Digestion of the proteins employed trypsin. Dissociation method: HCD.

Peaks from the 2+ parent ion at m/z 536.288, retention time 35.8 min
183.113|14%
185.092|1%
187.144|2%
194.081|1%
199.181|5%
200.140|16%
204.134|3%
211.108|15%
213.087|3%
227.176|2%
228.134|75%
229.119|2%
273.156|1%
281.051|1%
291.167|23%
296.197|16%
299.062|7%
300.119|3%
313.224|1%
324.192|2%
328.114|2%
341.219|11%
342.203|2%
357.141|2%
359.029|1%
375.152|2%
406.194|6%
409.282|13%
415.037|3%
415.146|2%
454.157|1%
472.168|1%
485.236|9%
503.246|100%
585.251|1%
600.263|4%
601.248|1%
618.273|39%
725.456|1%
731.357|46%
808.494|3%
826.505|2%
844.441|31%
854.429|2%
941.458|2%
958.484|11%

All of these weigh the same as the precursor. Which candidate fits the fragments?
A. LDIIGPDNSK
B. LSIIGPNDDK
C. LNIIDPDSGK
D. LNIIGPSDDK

Option C. Matched b and y ions by option: 3 for A, 1 for B, 10 for C and 6 for D.

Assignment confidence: confident, 99%
Fragment assignments: 503.246 = y5 | 228.134 = b2 | 731.357 = y7 | 618.273 = y6 | 844.441 = y8 | 291.167 = y3 | 200.140 = a2 | 211.108 = b2-NH3 | 341.219 = b3 | 958.484 = y9 | 485.236 = y5-H2O | 406.194 = y4 | 199.181 = internal II-CO | 600.263 = y6-H2O | 300.119 = internal PDS | 204.134 = y2 | 213.087 = internal DP | 941.458 = y9-NH3 | 415.146 = internal DPDS | 328.114 = internal DPD | 324.192 = b3-NH3 | 357.141 = internal PDSG | 342.203 = internal IID | 229.119 = internal ID | 227.176 = internal II | 273.156 = y3-H2O | 313.224 = a3 | 601.248 = y6-NH3 | 185.092 = internal DP-CO